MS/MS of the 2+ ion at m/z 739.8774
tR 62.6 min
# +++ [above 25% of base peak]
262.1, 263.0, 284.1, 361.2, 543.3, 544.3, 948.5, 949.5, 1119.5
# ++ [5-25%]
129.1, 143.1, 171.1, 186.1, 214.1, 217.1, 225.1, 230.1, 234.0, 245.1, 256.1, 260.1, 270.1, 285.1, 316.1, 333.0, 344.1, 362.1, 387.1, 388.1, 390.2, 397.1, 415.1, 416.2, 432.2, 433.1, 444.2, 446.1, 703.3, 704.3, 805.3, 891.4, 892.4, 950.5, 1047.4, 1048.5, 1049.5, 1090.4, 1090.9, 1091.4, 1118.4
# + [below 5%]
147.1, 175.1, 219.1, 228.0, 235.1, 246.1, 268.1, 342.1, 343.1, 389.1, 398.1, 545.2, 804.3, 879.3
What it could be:
* FNVAVGSTC[+57.0215]PWLK: 99%
Modifications: carbamidomethylation on C9
Elemental formula: C68H103N17O18S
Error: +1.0 ppm
Explained intensity: 41%
Bonds covered: 10 of 12
Labelled peaks:
ion	m/z
y1-H2O	129.1
y1	147.1
a2	234.0
b2-NH3	245.1
y2	260.1
b2	262.1
a3	333.0
b3-NH3	344.1
b3	361.2
b4-NH3	415.1
b4	432.2
y4	543.3
y5	703.3
y6	804.3
y7	891.4
y8	948.5
y9	1047.4
y10	1118.4

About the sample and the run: Enzyme used for proteolysis: trypsin. Method used for fragmentation: HCD. Fragments were measured at unit resolution, so match them within 0.5 m/z.